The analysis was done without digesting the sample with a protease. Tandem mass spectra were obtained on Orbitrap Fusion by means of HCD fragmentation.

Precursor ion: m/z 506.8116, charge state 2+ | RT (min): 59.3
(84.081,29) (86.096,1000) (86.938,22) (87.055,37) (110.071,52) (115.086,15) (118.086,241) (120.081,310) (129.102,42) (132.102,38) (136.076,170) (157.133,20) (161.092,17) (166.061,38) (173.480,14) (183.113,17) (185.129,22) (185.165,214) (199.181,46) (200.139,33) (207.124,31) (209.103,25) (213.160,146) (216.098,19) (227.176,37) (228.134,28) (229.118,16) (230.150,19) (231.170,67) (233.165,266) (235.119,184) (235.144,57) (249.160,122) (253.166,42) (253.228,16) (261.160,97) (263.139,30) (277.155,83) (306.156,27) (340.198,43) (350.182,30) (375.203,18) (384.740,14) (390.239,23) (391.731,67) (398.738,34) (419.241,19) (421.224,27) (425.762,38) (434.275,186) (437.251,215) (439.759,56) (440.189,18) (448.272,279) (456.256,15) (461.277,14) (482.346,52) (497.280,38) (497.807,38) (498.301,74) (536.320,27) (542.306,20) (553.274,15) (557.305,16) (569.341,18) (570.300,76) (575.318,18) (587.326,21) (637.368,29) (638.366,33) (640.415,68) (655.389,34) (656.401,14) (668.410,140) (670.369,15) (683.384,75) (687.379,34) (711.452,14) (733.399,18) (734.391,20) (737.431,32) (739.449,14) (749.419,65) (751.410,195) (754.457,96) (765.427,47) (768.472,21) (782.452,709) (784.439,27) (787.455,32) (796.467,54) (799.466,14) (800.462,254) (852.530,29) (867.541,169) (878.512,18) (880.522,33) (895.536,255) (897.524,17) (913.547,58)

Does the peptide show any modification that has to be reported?
No, none.

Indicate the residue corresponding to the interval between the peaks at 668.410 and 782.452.
The match is asparagine (N): gap 114.042, residue mass 114.043.

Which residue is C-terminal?
V (valine).

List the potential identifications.
1. VLLRGENLV (very high, 99%)

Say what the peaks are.
118.086 [y1], 231.170 [y2], 687.379 [y6], 800.462 [y7], 913.547 [y8], 213.160 [b2], 482.346 [b4], 668.410 [b6], 782.452 [b7], 391.731 [b7++], 895.536 [b8], 448.272 [b8++], 233.165 [b4-NH3++], 765.427 [b7-NH3], 878.512 [b8-NH3], 439.759 [b8-NH3++], 185.165 [a2], 640.415 [a6], 754.457 [a7], 867.541 [a8], 497.807 [parent-H2O++], 498.301 [parent-NH3++], 199.181 [int. LL-CO], 200.139 [int. NL-CO], 227.176 [int. LL], 228.134 [int. NL], 456.256 [int. LRGE], 86.096 [L/I immonium], 87.055 [N immonium]
Probable second peptide in the scan: FINTVPHAL/2 at m/z 506.29, with 132.102 [y1], 261.160 [b2], 340.198 [y3], 375.203 [b3], 437.251 [y4], 536.320 [y5], 575.318 [b5], 637.368 [y6], 751.410 [y7]